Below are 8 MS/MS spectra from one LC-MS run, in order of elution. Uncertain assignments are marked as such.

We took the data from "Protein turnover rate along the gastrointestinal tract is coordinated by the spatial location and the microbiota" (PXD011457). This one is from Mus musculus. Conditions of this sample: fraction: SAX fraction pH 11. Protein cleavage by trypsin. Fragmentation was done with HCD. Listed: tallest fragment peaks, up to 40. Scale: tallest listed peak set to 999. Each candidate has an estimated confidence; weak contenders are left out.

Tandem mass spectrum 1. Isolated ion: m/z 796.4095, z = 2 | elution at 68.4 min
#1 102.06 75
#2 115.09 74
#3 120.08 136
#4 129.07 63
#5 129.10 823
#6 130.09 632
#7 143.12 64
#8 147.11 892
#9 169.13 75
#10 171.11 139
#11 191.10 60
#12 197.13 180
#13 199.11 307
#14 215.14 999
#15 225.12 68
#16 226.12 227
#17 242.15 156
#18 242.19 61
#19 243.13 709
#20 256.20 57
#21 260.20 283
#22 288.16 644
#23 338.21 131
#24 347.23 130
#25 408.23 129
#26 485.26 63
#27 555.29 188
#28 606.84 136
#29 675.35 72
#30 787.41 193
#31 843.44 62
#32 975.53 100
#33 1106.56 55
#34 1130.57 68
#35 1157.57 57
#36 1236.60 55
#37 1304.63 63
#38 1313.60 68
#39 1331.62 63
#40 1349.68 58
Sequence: ELLEMAREGGASSLK with an M+1 precursor [firm, 99%]
Labelled peaks:
#1 102.06 75 a1
#2 115.09 74 n/a
#3 120.08 136 n/a
#4 129.07 63 int. GA
#5 129.10 823 y1-H2O
#6 130.09 632 y1-NH3
#7 143.12 64 n/a
#8 147.11 892 y1
#9 169.13 75 n/a
#10 171.11 139 n/a
#11 191.10 60 n/a
#12 197.13 180 n/a
#13 199.11 307 n/a
#14 215.14 999 a2
#15 225.12 68 b2-H2O
#16 226.12 227 n/a
#17 242.15 156 n/a
#18 242.19 61 y2-H2O
#19 243.13 709 b2
#20 256.20 57 n/a
#21 260.20 283 y2
#22 288.16 644 int. SSL
#23 338.21 131 b3-H2O
#24 347.23 130 y3
#25 408.23 129 n/a
#26 485.26 63 b4
#27 555.29 188 n/a
#28 606.84 136 n/a
#29 675.35 72 n/a
#30 787.41 193 precursor-NH3 2+
#31 843.44 62 b7
#32 975.53 100 y10
#33 1106.56 55 y11
#34 1130.57 68 n/a
#35 1157.57 57 b11
#36 1236.60 55 n/a
#37 1304.63 63 n/a
#38 1313.60 68 b13-H2O
#39 1331.62 63 b13
#40 1349.68 58 n/a

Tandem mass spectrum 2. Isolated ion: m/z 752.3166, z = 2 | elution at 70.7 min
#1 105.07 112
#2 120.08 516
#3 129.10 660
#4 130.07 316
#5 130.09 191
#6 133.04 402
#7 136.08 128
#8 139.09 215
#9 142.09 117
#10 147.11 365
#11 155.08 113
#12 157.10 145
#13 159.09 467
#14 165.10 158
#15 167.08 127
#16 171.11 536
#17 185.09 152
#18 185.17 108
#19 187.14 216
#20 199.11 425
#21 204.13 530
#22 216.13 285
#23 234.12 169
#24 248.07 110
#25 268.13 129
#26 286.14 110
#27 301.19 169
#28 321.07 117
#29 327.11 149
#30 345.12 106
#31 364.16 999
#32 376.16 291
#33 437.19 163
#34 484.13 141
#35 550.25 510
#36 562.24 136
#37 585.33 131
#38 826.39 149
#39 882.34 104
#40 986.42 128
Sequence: EARAFM(+15.99)C(+57.02)EQC(+57.02)GK with an M+1 precursor [fair, 70%]
Labelled peaks:
#1 105.07 112 n/a
#2 120.08 516 F immonium
#3 129.10 660 y1-H2O
#4 130.07 316 n/a
#5 130.09 191 y1-NH3
#6 133.04 402 C(cam) immonium
#7 136.08 128 n/a
#8 139.09 215 n/a
#9 142.09 117 n/a
#10 147.11 365 y1
#11 155.08 113 n/a
#12 157.10 145 n/a
#13 159.09 467 n/a
#14 165.10 158 n/a
#15 167.08 127 n/a
#16 171.11 536 n/a
#17 185.09 152 n/a
#18 185.17 108 n/a
#19 187.14 216 n/a
#20 199.11 425 n/a
#21 204.13 530 y2
#22 216.13 285 n/a
#23 234.12 169 n/a
#24 248.07 110 n/a
#25 268.13 129 n/a
#26 286.14 110 n/a
#27 301.19 169 n/a
#28 321.07 117 n/a
#29 327.11 149 n/a
#30 345.12 106 n/a
#31 364.16 999 y3
#32 376.16 291 n/a
#33 437.19 163 n/a
#34 484.13 141 n/a
#35 550.25 510 n/a
#36 562.24 136 n/a
#37 585.33 131 n/a
#38 826.39 149 n/a
#39 882.34 104 b7
#40 986.42 128 n/a

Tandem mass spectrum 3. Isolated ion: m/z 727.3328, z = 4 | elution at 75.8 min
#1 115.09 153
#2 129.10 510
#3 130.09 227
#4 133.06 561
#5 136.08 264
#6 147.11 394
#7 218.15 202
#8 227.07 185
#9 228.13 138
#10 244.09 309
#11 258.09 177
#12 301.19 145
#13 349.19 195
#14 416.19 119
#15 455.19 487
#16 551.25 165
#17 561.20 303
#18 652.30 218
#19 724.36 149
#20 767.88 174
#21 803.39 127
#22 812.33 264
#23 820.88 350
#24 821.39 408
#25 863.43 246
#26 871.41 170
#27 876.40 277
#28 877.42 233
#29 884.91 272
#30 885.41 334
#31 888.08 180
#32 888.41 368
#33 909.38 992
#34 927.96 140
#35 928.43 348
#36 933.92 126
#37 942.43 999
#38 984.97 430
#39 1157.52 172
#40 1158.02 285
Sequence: DQGNASPRYIRC(+57.02)TSYNIPC(+57.02)TSDMAK with an M+1 precursor [good, 90%]
Labelled peaks:
#1 115.09 153 n/a
#2 129.10 510 y1-H2O
#3 130.09 227 y1-NH3
#4 133.06 561 n/a
#5 136.08 264 Y immonium
#6 147.11 394 y1
#7 218.15 202 y2
#8 227.07 185 b2-NH3
#9 228.13 138 int. NI
#10 244.09 309 b2
#11 258.09 177 int. PC(+57.02)
#12 301.19 145 n/a
#13 349.19 195 y3
#14 416.19 119 n/a
#15 455.19 487 y8 2+
#16 551.25 165 y5
#17 561.20 303 int. PC(+57.02)TSD
#18 652.30 218 y6
#19 724.36 149 n/a
#20 767.88 174 n/a
#21 803.39 127 n/a
#22 812.33 264 y7
#23 820.88 350 n/a
#24 821.39 408 n/a
#25 863.43 246 n/a
#26 871.41 170 n/a
#27 876.40 277 b15-H2O 2+
#28 877.42 233 n/a
#29 884.91 272 n/a
#30 885.41 334 b15 2+
#31 888.08 180 y23 3+
#32 888.41 368 y23 3+ 13C
#33 909.38 992 y8
#34 927.96 140 n/a
#35 928.43 348 n/a
#36 933.92 126 n/a
#37 942.43 999 b16 2+
#38 984.97 430 n/a
#39 1157.52 172 n/a
#40 1158.02 285 n/a

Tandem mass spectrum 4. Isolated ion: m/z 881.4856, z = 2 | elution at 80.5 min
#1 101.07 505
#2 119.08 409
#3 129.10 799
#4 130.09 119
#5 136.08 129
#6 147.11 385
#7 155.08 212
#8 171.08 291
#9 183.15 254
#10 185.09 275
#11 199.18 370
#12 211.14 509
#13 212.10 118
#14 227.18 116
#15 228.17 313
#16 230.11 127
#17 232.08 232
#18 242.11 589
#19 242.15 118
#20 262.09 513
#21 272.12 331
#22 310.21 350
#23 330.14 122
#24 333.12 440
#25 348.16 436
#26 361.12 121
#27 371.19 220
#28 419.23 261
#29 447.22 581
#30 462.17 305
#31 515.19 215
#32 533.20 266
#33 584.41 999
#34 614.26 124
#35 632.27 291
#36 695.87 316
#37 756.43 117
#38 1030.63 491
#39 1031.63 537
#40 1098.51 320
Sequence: TC(+57.02)AEAVVPSYVPIVKK with an M+1 precursor [firm, 99%]
Labelled peaks:
#1 101.07 505 n/a
#2 119.08 409 n/a
#3 129.10 799 y1-H2O
#4 130.09 119 y1-NH3
#5 136.08 129 Y immonium
#6 147.11 385 y1
#7 155.08 212 n/a
#8 171.08 291 n/a
#9 183.15 254 n/a
#10 185.09 275 n/a
#11 199.18 370 n/a
#12 211.14 509 n/a
#13 212.10 118 n/a
#14 227.18 116 n/a
#15 228.17 313 n/a
#16 230.11 127 n/a
#17 232.08 232 n/a
#18 242.11 589 n/a
#19 242.15 118 n/a
#20 262.09 513 b2
#21 272.12 331 int. AEA
#22 310.21 350 int. VPI
#23 330.14 122 int. PSY-H2O
#24 333.12 440 b3
#25 348.16 436 int. PSY
#26 361.12 121 int. C(+57.02)AE
#27 371.19 220 int. AEAV
#28 419.23 261 n/a
#29 447.22 581 int. VPSY
#30 462.17 305 b4
#31 515.19 215 b5-H2O
#32 533.20 266 b5
#33 584.41 999 y5
#34 614.26 124 b6-H2O
#35 632.27 291 b6
#36 695.87 316 n/a
#37 756.43 117 n/a
#38 1030.63 491 y9
#39 1031.63 537 y9 13C
#40 1098.51 320 n/a

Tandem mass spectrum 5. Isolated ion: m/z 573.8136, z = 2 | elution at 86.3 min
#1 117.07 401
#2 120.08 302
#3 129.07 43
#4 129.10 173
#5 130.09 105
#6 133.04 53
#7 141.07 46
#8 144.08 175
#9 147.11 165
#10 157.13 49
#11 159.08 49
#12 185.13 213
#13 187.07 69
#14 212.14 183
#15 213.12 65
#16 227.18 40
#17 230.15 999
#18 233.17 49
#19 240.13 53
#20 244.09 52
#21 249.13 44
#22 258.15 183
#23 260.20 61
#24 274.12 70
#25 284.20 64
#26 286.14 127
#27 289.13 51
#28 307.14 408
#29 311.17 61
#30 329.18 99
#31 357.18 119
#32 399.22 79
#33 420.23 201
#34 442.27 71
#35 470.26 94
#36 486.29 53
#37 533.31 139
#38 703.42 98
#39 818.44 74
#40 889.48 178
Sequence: (+57.02)-SLADGILLC(+57.02)K [fair, 70%]
Labelled peaks:
#1 117.07 401 a1
#2 120.08 302 n/a
#3 129.07 43 n/a
#4 129.10 173 y1-H2O
#5 130.09 105 y1-NH3
#6 133.04 53 C(cam) immonium
#7 141.07 46 n/a
#8 144.08 175 n/a
#9 147.11 165 y1
#10 157.13 49 int. LA-CO
#11 159.08 49 int. AD-CO
#12 185.13 213 int. LA
#13 187.07 69 int. AD
#14 212.14 183 n/a
#15 213.12 65 n/a
#16 227.18 40 int. IL
#17 230.15 999 a2
#18 233.17 49 n/a
#19 240.13 53 b2-H2O
#20 244.09 52 int. ADG
#21 249.13 44 n/a
#22 258.15 183 b2
#23 260.20 61 n/a
#24 274.12 70 int. LC(+57.02)
#25 284.20 64 int. GIL
#26 286.14 127 int. DGI
#27 289.13 51 y2-H2O
#28 307.14 408 y2
#29 311.17 61 b3-H2O
#30 329.18 99 b3
#31 357.18 119 int. LADG
#32 399.22 79 int. DGIL
#33 420.23 201 y3
#34 442.27 71 n/a
#35 470.26 94 n/a
#36 486.29 53 n/a
#37 533.31 139 y4
#38 703.42 98 y6
#39 818.44 74 y7
#40 889.48 178 y8

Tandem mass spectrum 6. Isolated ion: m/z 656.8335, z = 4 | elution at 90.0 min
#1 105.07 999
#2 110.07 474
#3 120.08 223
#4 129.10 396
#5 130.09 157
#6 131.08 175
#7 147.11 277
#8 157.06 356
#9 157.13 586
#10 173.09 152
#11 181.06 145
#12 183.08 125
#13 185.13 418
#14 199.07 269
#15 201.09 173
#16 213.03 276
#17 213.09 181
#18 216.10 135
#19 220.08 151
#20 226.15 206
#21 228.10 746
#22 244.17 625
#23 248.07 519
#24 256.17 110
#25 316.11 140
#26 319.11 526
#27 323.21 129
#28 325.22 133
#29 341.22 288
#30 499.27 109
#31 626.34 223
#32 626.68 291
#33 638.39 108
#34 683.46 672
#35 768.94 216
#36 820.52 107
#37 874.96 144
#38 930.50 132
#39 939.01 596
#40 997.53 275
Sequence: SC(+57.02)ALAEDPQDLRDGFQHPARLVK with an M+1 precursor [good, 90%]
Labelled peaks:
#1 105.07 999 n/a
#2 110.07 474 H immonium
#3 120.08 223 F immonium
#4 129.10 396 y1-H2O
#5 130.09 157 y1-NH3
#6 131.08 175 n/a
#7 147.11 277 y1
#8 157.06 356 n/a
#9 157.13 586 n/a
#10 173.09 152 n/a
#11 181.06 145 n/a
#12 183.08 125 n/a
#13 185.13 418 n/a
#14 199.07 269 n/a
#15 201.09 173 n/a
#16 213.03 276 n/a
#17 213.09 181 n/a
#18 216.10 135 n/a
#19 220.08 151 a2
#20 226.15 206 n/a
#21 228.10 746 n/a
#22 244.17 625 n/a
#23 248.07 519 b2
#24 256.17 110 int. ALA
#25 316.11 140 int. AED
#26 319.11 526 b3
#27 323.21 129 n/a
#28 325.22 133 n/a
#29 341.22 288 n/a
#30 499.27 109 n/a
#31 626.34 223 y16 3+
#32 626.68 291 y16 3+ 13C
#33 638.39 108 n/a
#34 683.46 672 y6
#35 768.94 216 y13 2+
#36 820.52 107 y7
#37 874.96 144 n/a
#38 930.50 132 y16-NH3 2+
#39 939.01 596 y16 2+
#40 997.53 275 n/a

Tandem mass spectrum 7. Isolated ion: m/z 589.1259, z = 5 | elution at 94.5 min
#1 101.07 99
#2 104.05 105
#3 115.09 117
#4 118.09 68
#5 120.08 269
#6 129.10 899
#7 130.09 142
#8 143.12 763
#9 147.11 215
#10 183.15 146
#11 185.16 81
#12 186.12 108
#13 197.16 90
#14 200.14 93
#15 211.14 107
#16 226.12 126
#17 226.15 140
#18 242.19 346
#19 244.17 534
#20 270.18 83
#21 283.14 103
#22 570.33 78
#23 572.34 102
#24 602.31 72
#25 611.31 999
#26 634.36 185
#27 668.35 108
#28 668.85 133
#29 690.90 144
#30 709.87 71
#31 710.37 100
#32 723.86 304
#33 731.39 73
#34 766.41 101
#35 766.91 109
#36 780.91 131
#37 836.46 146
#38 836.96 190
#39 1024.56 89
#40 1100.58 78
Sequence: NIRGPRPWEDPQLLQGRNPETLKPK with an M+2 precursor [good, 90%]
Labelled peaks:
#1 101.07 99 Q immonium
#2 104.05 105 n/a
#3 115.09 117 n/a
#4 118.09 68 n/a
#5 120.08 269 n/a
#6 129.10 899 y1-H2O
#7 130.09 142 y1-NH3
#8 143.12 763 n/a
#9 147.11 215 y1
#10 183.15 146 n/a
#11 185.16 81 n/a
#12 186.12 108 n/a
#13 197.16 90 n/a
#14 200.14 93 a2
#15 211.14 107 n/a
#16 226.12 126 n/a
#17 226.15 140 y2-H2O
#18 242.19 346 n/a
#19 244.17 534 y2
#20 270.18 83 n/a
#21 283.14 103 n/a
#22 570.33 78 y10 2+
#23 572.34 102 n/a
#24 602.31 72 b10-H2O 2+
#25 611.31 999 b10 2+
#26 634.36 185 y11 2+
#27 668.35 108 n/a
#28 668.85 133 n/a
#29 690.90 144 y12 2+
#30 709.87 71 n/a
#31 710.37 100 n/a
#32 723.86 304 b12 2+
#33 731.39 73 n/a
#34 766.41 101 n/a
#35 766.91 109 n/a
#36 780.91 131 n/a
#37 836.46 146 n/a
#38 836.96 190 n/a
#39 1024.56 89 n/a
#40 1100.58 78 n/a

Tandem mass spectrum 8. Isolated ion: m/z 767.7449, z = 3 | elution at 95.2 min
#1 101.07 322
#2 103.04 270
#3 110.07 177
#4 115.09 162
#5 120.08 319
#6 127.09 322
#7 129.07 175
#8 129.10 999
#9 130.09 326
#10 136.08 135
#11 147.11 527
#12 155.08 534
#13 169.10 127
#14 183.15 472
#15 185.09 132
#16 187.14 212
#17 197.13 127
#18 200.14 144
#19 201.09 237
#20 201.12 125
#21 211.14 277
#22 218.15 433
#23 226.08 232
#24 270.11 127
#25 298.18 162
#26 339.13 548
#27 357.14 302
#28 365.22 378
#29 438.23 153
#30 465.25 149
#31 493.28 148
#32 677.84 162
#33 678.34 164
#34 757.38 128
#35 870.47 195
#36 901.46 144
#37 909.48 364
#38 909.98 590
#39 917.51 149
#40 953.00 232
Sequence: GAGPLSPSIQSRTMPVEQVFAK with an M+1 precursor [good, 90%]
Labelled peaks:
#1 101.07 322 a2
#2 103.04 270 n/a
#3 110.07 177 n/a
#4 115.09 162 n/a
#5 120.08 319 F immonium
#6 127.09 322 n/a
#7 129.07 175 b2
#8 129.10 999 y1-H2O
#9 130.09 326 y1-NH3
#10 136.08 135 n/a
#11 147.11 527 y1
#12 155.08 534 n/a
#13 169.10 127 n/a
#14 183.15 472 n/a
#15 185.09 132 n/a
#16 187.14 212 n/a
#17 197.13 127 n/a
#18 200.14 144 y2-H2O
#19 201.09 237 n/a
#20 201.12 125 y2-NH3
#21 211.14 277 n/a
#22 218.15 433 y2
#23 226.08 232 n/a
#24 270.11 127 n/a
#25 298.18 162 int. PLS
#26 339.13 548 n/a
#27 357.14 302 n/a
#28 365.22 378 y3
#29 438.23 153 n/a
#30 465.25 149 b6-H2O
#31 493.28 148 n/a
#32 677.84 162 n/a
#33 678.34 164 n/a
#34 757.38 128 n/a
#35 870.47 195 n/a
#36 901.46 144 n/a
#37 909.48 364 y16 2+
#38 909.98 590 y16 2+ 13C
#39 917.51 149 y8
#40 953.00 232 y17 2+